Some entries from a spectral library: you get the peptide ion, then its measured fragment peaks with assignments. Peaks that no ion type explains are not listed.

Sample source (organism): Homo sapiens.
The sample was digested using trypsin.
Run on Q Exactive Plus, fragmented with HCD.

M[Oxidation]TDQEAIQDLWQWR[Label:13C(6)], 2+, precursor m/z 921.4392
<pre>
181.1394|386 (y1)
185.0930|161 (b2-CH4SO)
221.0952|149 (a2)
249.0904|441 (b2)
364.1183|158 (b3)
367.2182|359 (y2)
492.1720|168 (b4)
495.2795|404 (y3)
621.2172|212 (b5)
681.3582|447 (y4)
692.2507|147 (b6)
909.4696|501 (y6)
1037.5281|999 (y7)
1150.6125|649 (y8)
1221.6500|779 (y9)
1350.6898|477 (y10)
1478.7495|260 (y11)
1593.7970|246 (y12)
</pre>
Match probability: 99%

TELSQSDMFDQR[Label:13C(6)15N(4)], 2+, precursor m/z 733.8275
<pre>
173.1284|80 (int. LS-CO)
185.1275|85 (y1)
201.1234|94 (int. LS)
203.1027|481 (a2)
213.0870|22 (b2-H2O)
216.0981|65 (int. SQ)
231.0977|999 (b2)
296.1597|18 (y2-NH3)
311.1717|22 (int. LSQ-H2O)
313.1859|506 (y2)
326.1706|26 (b3-H2O)
329.1819|21 (int. LSQ)
344.1822|120 (b3)
413.2048|33 (b4-H2O)
431.2133|45 (b4)
509.7206|54 (y8-H2O++)
510.2146|18 (y8-NH3++)
575.2832|95 (y4)
706.3232|219 (y5)
821.3482|169 (y6)
890.3685|31 (y7-H2O)
908.3817|446 (y7)
1018.4265|42 (y8-H2O)
1019.4191|82 (y8-NH3)
1036.4399|223 (y8)
1105.4579|66 (y9-H2O)
1123.4730|619 (y9)
1218.5522|22 (y10-H2O)
1236.5532|247 (y10)
</pre>
Match probability: 99%

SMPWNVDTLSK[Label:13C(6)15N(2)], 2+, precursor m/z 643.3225
<pre>
137.1168|132 (y1-H2O)
155.1273|132 (y1)
159.0918|139 (W immonium)
191.0852|784 (a2)
217.0820|62 (int. DT)
219.0796|149 (b2)
224.1493|71 (y2-H2O)
242.1588|266 (y2)
256.1449|536 (int. PW-CO)
284.1396|514 (int. PW)
355.2446|80 (y3)
398.1826|233 (int. PWN)
430.1955|69 (int. NVDT)
456.2918|224 (y4)
497.2503|97 (int. PWNV)
525.2794|101 (y9-H2O++)
525.7693|82 (y9-NH3++)
534.2853|917 (y9++)
571.3224|182 (y5)
612.2802|190 (int. PWNVD)
670.3859|210 (y6)
713.3282|89 (int. PWNVDT)
784.4297|999 (y7)
970.5096|711 (y8)
1067.5621|557 (y9)
</pre>
Match probability: 99%